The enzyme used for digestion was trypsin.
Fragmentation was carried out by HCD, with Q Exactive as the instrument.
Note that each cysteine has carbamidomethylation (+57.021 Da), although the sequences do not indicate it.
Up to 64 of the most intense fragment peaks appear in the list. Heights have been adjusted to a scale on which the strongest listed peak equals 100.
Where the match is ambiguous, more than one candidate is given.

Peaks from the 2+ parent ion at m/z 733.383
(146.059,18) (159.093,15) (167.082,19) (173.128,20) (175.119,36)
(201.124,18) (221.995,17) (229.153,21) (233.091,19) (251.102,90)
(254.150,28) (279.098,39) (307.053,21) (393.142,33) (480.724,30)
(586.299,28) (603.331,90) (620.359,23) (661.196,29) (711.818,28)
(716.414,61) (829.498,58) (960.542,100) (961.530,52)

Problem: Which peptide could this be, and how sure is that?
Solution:
- DYNLMLLPSMLR: 99%

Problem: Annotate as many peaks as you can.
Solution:
175.119 → y1
603.331 → y5
716.414 → y6
829.498 → y7
960.542 → y8
279.098 → b2
393.142 → b3
586.299 → y5-NH3
251.102 → a2

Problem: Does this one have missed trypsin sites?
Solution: No missed sites.

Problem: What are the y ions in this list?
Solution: y1, y5, y6, y7 and y8.

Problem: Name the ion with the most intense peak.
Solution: The ion observed at m/z 960.542 is y8. It represents the last 8 residues (MLLPSMLR), charge 1+.